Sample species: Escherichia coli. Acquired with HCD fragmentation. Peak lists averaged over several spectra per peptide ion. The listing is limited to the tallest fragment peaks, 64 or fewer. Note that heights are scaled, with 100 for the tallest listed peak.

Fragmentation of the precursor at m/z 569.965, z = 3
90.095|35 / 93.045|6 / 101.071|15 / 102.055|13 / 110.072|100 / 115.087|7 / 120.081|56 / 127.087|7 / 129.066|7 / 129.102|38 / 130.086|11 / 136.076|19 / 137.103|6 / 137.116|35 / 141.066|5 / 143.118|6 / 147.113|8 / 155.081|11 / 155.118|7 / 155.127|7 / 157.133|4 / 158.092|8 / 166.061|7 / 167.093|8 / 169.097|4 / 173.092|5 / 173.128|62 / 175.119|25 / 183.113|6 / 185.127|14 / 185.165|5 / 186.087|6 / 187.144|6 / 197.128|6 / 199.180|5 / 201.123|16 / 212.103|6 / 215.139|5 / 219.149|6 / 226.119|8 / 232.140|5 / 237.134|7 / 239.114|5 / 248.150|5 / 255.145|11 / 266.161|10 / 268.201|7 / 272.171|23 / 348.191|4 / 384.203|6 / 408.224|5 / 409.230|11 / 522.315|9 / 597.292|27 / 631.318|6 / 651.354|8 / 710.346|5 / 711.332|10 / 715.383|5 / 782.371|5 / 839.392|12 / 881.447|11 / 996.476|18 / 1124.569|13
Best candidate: SLFVHKDTEELHPR (confidence 99%)
Calculated monoisotopic mass: 1706.8740 Da
Share of listed intensity explained: 51%
Protein: Isoleucine--tRNA ligase (ileS, P00956)
Taxon: Escherichia coli
Order taken from the database: S1-L2, T8-E9
Fragment matches:
102.055	imm. E
110.072	imm. H
120.081	imm. F
158.092	y1-NH3
173.128	a2
175.119	y1
183.113	b2-H2O
201.123	b2
237.134	internal-VH
255.145	y2-NH3
266.161	internal-HK
272.171	y2
348.191	b3
384.203	internal-FVH
409.230	y3
522.315	y4
631.318	y10²⁺
651.354	y5
710.346	b12-NH3²⁺
881.447	y7
996.476	y8
1124.569	y9